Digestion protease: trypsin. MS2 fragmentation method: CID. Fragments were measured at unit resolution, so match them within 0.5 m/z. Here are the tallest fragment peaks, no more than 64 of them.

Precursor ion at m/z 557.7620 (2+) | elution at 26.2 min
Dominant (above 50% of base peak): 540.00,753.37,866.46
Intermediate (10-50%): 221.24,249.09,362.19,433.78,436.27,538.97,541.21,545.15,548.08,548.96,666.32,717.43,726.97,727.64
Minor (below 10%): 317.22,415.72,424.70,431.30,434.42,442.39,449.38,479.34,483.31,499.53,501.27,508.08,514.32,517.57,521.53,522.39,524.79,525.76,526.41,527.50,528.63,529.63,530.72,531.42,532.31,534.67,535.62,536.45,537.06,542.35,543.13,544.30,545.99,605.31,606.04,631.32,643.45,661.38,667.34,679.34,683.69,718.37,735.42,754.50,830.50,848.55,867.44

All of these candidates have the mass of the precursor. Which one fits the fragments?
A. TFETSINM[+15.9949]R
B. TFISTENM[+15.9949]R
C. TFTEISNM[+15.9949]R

Option B, TFISTENM[+15.9949]R. How many b and y ions match? 7 for A, 9 for B and 6 for C.

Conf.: 98%
Assignments: {"y6": 753.37, "y7": 866.46, "b2": 249.09, "precursor-18^2": 548.96, "y7^2": 433.78, "y5": 666.32, "a2": 221.24, "b3": 362.19, "y3": 436.27, "y7 13C": 867.44, "b5-18": 532.31, "b4": 449.38, "y6 13C": 754.50, "y6-18": 735.42, "b6": 679.34, "b6-18": 661.38, "b4-18": 431.30, "y5 13C": 667.34}